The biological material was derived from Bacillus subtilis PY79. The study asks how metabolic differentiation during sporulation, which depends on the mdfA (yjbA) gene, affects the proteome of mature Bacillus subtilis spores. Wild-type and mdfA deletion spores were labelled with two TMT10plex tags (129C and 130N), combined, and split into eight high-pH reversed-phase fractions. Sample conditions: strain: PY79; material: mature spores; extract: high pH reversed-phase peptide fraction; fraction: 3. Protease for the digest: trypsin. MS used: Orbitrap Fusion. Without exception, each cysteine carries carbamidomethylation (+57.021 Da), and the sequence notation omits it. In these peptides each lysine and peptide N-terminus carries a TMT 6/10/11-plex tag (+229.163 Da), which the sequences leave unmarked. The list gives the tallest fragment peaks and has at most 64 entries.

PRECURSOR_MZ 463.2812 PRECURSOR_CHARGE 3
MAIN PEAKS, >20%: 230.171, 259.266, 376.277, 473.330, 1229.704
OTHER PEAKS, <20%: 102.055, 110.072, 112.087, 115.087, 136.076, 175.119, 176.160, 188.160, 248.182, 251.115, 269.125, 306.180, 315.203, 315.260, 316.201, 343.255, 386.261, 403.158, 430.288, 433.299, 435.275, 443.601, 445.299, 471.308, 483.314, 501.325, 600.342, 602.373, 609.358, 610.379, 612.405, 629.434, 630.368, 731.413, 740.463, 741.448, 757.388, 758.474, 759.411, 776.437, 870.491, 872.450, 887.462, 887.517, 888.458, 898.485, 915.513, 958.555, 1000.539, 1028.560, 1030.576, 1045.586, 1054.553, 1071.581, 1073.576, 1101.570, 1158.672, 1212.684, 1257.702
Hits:
1. LSAEERPK (99%)
PTMs: only the fixed ones; Calculated monoisotopic mass: 1386.8237 Da; Error: -1.4 ppm; Matched intensity: 43%; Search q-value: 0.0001; From protein: Phenylalanine--tRNA ligase alpha subunit (pheS, P17921); Location: 49-56; Organism: Bacillus subtilis; Order not shown by the fragments: none
Annotation: 376.277 y1+ | 473.330 y2+ | 629.434 y3+ | 758.474 y4+ | 887.517 y5+ | 958.555 y6+ | 1045.586 y7+ | 343.255 b1+ | 430.288 b2+ | 501.325 b3+ | 630.368 b4+ | 759.411 b5+ | 915.513 b6+ | 612.405 y3-NH3+ | 740.463 y4-H2O+ | 741.448 y4-NH3+ | 870.491 y5-NH3+ | 1028.560 y7-NH3+ | 483.314 b3-H2O+ | 898.485 b6-NH3+ | 315.260 a1+ | 602.373 a4+ | 731.413 a5+ | 102.055 imm E | 112.087 imm R-NH3 | 230.171 cleaved tag